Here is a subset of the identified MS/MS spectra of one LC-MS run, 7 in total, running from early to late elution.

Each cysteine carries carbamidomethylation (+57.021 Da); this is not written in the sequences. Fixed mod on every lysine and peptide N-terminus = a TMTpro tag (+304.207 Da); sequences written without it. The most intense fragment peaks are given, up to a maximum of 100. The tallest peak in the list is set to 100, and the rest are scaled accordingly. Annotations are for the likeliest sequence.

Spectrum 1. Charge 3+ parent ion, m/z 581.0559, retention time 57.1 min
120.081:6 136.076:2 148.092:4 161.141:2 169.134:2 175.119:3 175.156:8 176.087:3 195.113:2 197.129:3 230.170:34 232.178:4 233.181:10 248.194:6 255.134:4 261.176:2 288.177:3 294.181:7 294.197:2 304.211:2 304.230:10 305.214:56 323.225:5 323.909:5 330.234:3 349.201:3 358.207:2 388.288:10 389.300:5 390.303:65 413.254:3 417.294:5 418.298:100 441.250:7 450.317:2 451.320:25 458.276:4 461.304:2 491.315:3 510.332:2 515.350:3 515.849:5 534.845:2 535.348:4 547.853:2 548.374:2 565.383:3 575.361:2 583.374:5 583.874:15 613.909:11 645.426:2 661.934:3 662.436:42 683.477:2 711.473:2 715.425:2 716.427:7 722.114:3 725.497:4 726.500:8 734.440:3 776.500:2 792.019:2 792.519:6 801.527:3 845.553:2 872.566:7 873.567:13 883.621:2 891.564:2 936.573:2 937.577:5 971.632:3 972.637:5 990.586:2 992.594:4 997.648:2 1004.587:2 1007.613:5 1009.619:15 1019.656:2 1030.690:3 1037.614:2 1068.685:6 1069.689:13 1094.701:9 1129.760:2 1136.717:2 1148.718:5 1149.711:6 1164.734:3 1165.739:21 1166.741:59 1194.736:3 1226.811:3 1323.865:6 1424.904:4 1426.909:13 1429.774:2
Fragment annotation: 120.081 is Imm-F, 294.181 is internal-PPV, 305.214 is tag ion, 390.303 is a1, 418.298 is b1, 441.250 is internal-PPVF, 451.320 is y1, 515.350 is b2, 515.849 is y3^2, 565.383 is y4^2, 613.909 is y5^2, 662.436 is y6^2, 683.477 is a4, 711.473 is b4, 776.500 is internal-PVFK, 883.621 is y2, 1030.690 is y3, 1129.760 is y4, 1226.811 is y5, 1323.865 is y6
Peptide: LPPVFKK [near certain]
Molecular formula: C66[13C]21H144N12[15N]6O17
Theoretical neutral mass: 1740.1483 Da
Matched intensity: 44%
Protein: 3-ketoacyl-CoA thiolase, mitochondrial (Acaa2, P13437)
Measured neutral mass: 1740.146 Da
Order not fixed by the main ion series: none

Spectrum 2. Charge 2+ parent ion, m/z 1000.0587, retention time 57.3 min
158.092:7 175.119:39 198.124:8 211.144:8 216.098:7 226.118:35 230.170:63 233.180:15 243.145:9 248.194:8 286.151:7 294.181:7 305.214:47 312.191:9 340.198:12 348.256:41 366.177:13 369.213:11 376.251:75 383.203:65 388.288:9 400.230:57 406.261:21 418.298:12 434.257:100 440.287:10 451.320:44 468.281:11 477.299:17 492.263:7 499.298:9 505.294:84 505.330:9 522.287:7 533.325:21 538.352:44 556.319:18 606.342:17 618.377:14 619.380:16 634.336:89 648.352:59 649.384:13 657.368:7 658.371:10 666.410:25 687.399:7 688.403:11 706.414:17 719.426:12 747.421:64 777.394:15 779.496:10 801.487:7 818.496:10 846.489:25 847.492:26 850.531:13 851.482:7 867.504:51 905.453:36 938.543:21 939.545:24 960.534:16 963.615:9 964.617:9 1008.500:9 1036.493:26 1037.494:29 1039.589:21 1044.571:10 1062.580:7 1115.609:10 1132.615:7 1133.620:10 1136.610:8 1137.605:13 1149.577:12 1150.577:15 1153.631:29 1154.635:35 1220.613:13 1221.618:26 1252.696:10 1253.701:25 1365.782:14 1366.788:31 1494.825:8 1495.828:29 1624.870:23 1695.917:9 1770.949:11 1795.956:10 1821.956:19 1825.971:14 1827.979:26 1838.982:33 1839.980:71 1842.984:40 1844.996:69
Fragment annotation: 158.092 is y1-17, 175.119 is y1, 286.151 is y2-17, 294.181 is internal-PLT-18, 305.214 is tag ion, 312.191 is internal-PLT, 348.256 is a1, 369.213 is internal-PLTG, 376.251 is b1, 383.203 is y3-17, 400.230 is y3, 434.257 is y8^2, 468.281 is internal-PLTGV, 477.299 is a2, 499.298 is y4, 505.294 is b2, 556.319 is y5, 606.342 is a3, 634.336 is b3, 657.368 is y6, 719.426 is a4, 747.421 is b4, 818.496 is a5, 846.489 is b5, 847.492 is b5 13C, 867.504 is y8, 938.543 is y9, 939.545 is y9 13C, 960.534 is b6, 1039.589 is y10, 1132.615 is b8, 1136.610 is y11-17, 1153.631 is y11, 1154.635 is y11 13C, 1252.696 is y12, 1365.782 is y13, 1494.825 is y14
Peptide: AEELVNTAPLTGVPQR [near certain]
Molecular formula: C81[13C]7H148N22[15N]2O28
Theoretical neutral mass: 1998.1070 Da
Matched intensity: 47%
Measured neutral mass: 1998.103 Da
Order not fixed by the main ion series: P9-L10, P14-Q15

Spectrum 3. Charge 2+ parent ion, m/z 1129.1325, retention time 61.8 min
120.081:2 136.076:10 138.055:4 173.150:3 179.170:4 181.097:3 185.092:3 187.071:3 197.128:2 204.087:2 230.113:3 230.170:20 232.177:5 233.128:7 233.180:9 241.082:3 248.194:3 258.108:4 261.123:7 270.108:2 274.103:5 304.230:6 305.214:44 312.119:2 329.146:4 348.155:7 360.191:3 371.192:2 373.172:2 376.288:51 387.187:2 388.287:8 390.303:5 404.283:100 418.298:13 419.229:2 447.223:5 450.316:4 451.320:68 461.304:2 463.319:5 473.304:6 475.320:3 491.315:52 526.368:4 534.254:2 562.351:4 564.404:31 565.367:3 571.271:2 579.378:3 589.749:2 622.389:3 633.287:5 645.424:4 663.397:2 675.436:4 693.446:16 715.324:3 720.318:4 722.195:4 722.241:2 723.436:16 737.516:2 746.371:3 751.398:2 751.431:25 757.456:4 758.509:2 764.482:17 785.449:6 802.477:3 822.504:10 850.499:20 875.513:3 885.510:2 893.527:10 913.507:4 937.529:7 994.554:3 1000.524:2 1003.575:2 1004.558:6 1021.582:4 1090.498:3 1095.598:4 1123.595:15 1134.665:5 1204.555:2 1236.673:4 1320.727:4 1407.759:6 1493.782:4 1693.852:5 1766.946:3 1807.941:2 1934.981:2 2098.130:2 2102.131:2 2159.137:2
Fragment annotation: 136.076 is Imm-Y, 185.092 is internal-SP, 187.071 is internal-GE, 230.113 is internal-QE-28, 233.128 is internal-PY-28, 258.108 is internal-QE, 261.123 is internal-PY, 274.103 is internal-SGE, 305.214 is tag ion, 329.146 is internal-QEA, 348.155 is internal-SPY, 360.191 is internal-PYV, 371.192 is internal-EIQ, 373.172 is internal-VSGE, 376.288 is a1, 387.187 is internal-SGEI, 404.283 is b1, 447.223 is internal-SPYV, 451.320 is y1, 463.319 is a2, 473.304 is b2-18, 491.315 is b2, 564.404 is y2, 633.287 is internal-PYVSGE, 675.436 is y3-18, 693.446 is y3, 723.436 is a4, 751.431 is b4, 764.482 is y4, 822.504 is a5, 850.499 is b5, 875.513 is y5-18, 893.527 is y5, 937.529 is b6, 994.554 is b7, 1003.575 is y6-18, 1004.558 is y6-17, 1021.582 is y6, 1095.598 is a8, 1123.595 is b8, 1134.665 is y7, 1236.673 is b9, 1320.727 is y9, 1407.759 is y10, 1493.782 is b11, 1693.852 is b13, 1766.946 is y13
Peptide: VSPYVSGEIQEAEIK [near certain]
Molecular formula: C89[13C]14H167N19[15N]4O32
Theoretical neutral mass: 2256.2499 Da
Matched intensity: 76%
Protein: Interferon-induced protein 35 (Ifi35, F7FJL7)
Measured neutral mass: 2256.250 Da
Order not fixed by the main ion series: P3-Y4

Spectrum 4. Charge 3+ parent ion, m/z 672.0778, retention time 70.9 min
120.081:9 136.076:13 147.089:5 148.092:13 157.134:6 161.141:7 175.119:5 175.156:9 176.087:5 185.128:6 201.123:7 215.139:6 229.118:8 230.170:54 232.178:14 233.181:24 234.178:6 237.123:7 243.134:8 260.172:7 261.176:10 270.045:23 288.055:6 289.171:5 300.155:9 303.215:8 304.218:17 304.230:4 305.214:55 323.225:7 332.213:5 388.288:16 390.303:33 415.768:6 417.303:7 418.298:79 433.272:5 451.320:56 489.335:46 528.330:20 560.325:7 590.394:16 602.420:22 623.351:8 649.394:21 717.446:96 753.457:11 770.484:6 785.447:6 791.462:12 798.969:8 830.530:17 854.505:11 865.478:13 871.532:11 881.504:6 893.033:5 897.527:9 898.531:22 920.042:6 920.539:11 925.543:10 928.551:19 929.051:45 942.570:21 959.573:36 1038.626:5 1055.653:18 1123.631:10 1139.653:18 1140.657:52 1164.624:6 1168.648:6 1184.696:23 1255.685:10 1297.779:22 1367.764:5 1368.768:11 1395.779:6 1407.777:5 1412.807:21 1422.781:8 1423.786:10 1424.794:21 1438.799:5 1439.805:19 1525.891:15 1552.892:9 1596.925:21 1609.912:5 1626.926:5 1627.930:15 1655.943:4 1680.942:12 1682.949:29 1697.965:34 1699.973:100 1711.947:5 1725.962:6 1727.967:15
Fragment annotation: 136.076 is Imm-Y, 157.134 is internal-AL-28, 185.128 is internal-AL, 201.123 is internal-LD-28, 215.139 is internal-IE-28, 229.118 is internal-LD, 243.134 is internal-IE, 300.155 is internal-ALD, 304.218 is y2^2, 305.214 is tag ion, 390.303 is a1, 418.298 is b1, 451.320 is y1, 489.335 is b2, 528.330 is y6^2, 590.394 is y2-17, 602.420 is b3, 649.394 is y8^2, 717.446 is b4, 753.457 is y3-17, 770.484 is y3, 798.969 is y11^2, 830.530 is b5, 854.505 is y4-17, 871.532 is y4, 925.543 is y5-17, 942.570 is y5, 959.573 is b6, 1038.626 is y6-17, 1055.653 is y6, 1184.696 is y7, 1297.779 is y8, 1395.779 is y9-17, 1412.807 is y9, 1525.891 is y10, 1596.925 is y11
Peptide: LALDIEIATYRK [near certain]
Molecular formula: C80[13C]14H158N18[15N]4O25
Theoretical neutral mass: 2013.2120 Da
Matched intensity: 48%
Measured neutral mass: 2013.212 Da
Order not fixed by the main ion series: none

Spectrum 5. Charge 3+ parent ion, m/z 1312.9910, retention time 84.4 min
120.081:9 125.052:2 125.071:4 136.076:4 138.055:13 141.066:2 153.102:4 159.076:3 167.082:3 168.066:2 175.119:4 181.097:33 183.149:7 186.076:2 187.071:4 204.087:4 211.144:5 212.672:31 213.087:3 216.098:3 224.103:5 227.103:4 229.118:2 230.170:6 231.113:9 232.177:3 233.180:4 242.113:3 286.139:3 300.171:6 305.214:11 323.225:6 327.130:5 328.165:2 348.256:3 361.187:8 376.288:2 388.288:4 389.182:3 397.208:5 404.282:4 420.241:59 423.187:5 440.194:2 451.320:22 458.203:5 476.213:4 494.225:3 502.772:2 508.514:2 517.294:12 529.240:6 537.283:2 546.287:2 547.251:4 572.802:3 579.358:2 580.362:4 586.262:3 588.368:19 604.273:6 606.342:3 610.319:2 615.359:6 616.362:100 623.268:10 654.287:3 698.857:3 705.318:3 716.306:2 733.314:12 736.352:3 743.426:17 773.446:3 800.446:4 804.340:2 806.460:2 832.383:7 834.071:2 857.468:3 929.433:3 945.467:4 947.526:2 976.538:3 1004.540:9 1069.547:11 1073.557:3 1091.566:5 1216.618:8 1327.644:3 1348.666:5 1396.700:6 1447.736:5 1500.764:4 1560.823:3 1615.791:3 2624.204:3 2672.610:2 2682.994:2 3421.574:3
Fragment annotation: 120.081 is Imm-F, 136.076 is Imm-Y, 141.066 is internal-SA-18, 159.076 is internal-SA, 183.149 is internal-IP-28, 187.071 is internal-GE, 211.144 is internal-IP, 213.087 is internal-DP, 216.098 is internal-SAG, 224.103 is internal-PSG-18, 229.118 is internal-EV, 242.113 is internal-PSG, 286.139 is internal-GEV, 305.214 is tag ion, 327.130 is internal-PND, 389.182 is internal-PSGF, 397.208 is internal-PLAD, 420.241 is b1, 451.320 is y1, 476.213 is internal-PSGFS, 517.294 is b2, 547.251 is internal-PSGFSA, 580.362 is y2, 588.368 is a3, 616.362 is b3, 743.426 is y3, 800.446 is b5, 857.468 is b6, 976.538 is a7, 1004.540 is b7, 1069.547 is y6, 1073.557 is b8-18, 1091.566 is b8, 1216.618 is y7, 1348.666 is b11, 1396.700 is y9-64, 1447.736 is b12, 1560.823 is b13
Peptide: DPVPSGFSAGEVLIPLADEYDPM[+15.9949]FPNDYEK [very likely]
Molecular formula: C167[13C]14H268N34[15N]4O57S
Theoretical neutral mass: 3935.9312 Da
Matched intensity: 56%
Protein: Splicing factor 45 (Rbm17, Q6AY02)
Measured neutral mass: 3935.951 Da
Order not fixed by the main ion series: P4-S5, A9-E11, I14-M23, P25-D27

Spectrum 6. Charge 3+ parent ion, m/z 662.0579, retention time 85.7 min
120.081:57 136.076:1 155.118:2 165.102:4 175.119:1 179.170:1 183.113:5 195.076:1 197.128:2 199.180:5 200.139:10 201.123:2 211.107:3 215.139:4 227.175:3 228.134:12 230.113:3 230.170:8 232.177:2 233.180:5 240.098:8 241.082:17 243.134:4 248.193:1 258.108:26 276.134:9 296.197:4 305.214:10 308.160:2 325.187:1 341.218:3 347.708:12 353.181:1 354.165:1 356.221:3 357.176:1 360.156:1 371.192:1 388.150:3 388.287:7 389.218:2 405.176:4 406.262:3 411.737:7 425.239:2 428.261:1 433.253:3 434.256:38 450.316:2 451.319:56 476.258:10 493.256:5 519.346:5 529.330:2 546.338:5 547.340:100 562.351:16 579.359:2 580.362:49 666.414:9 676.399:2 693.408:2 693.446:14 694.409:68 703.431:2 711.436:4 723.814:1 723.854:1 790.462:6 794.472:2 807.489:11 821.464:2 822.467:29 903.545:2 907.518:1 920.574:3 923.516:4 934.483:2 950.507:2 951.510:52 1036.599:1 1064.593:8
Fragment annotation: 120.081 is Imm-F, 199.180 is internal-LL-28, 200.139 is internal-LN-28, 215.139 is internal-EL-28, 227.175 is internal-LL, 228.134 is internal-LN, 230.113 is internal-QE-28, 240.098 is internal-QE-18, 243.134 is internal-EL, 258.108 is internal-QE, 276.134 is internal-FQ, 305.214 is tag ion, 341.218 is internal-LLN, 353.181 is internal-QEL-18, 357.176 is internal-NLE, 371.192 is internal-QEL, 389.218 is internal-LFQ, 405.176 is internal-FQE, 406.262 is a1, 434.256 is b1, 451.319 is y1, 519.346 is a2, 529.330 is b2-18, 547.340 is b2, 562.351 is y2-18, 580.362 is y2, 666.414 is a3, 676.399 is b3-18, 693.446 is y3, 694.409 is b3, 790.462 is y4-17, 794.472 is a4, 807.489 is y4, 822.467 is b4, 903.545 is y5-17, 920.574 is y5, 923.516 is a5, 934.483 is b5-17, 951.510 is b5, 1036.599 is a6, 1064.593 is b6
Peptide: ELFQELLNLEK [near certain]
Molecular formula: C79[13C]14H152N16[15N]4O26
Theoretical neutral mass: 1983.1538 Da
Matched intensity: 82%
Protein: DIRAS family GTPase 2 (Diras2, A0A8I5ZKR8)
Measured neutral mass: 1983.152 Da
Order not fixed by the main ion series: none

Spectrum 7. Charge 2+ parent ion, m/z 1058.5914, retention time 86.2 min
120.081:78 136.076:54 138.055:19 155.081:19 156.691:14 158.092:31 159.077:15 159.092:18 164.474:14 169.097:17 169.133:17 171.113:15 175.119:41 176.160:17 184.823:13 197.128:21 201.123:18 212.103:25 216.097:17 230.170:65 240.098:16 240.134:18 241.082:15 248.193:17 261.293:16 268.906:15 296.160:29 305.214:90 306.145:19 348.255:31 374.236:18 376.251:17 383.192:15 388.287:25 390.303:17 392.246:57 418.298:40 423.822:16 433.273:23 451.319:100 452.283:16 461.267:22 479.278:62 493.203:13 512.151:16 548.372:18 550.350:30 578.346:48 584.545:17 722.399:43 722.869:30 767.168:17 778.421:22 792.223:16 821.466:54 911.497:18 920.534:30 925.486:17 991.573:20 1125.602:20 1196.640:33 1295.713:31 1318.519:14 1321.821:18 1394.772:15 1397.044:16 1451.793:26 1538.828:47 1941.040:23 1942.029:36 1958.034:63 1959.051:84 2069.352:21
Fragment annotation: 120.081 is Imm-F, 158.092 is y1-17, 175.119 is y1, 305.214 is tag ion, 306.145 is internal-TGF, 392.246 is b1, 461.267 is b2-18, 479.278 is b2, 550.350 is a3, 578.346 is b3, 722.399 is b5, 778.421 is y8, 821.466 is b6, 920.534 is b7, 925.486 is y9, 991.573 is b8, 1125.602 is y11, 1196.640 is y12, 1295.713 is y13, 1394.772 is y14, 1451.793 is y15, 1538.828 is y16
Peptide: SSVSGVVATVFGATGFLGR [near certain]
Molecular formula: C89[13C]7H155N23[15N]2O28
Theoretical neutral mass: 2115.1649 Da
Matched intensity: 40%
Protein: NADH dehydrogenase [ubiquinone] 1 alpha subcomplex subunit 9, mitochondrial (Ndufa9, Q5BK63)
Measured neutral mass: 2115.168 Da
Order not fixed by the main ion series: T9-V10, G12-G18

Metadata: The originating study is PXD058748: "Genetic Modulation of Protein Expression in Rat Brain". This sample is of Rattus norvegicus origin. Conditions of this sample: material: whole brain. Proteolysis was carried out with trypsin. Tandem mass spectra were obtained on Orbitrap Fusion by means of HCD fragmentation.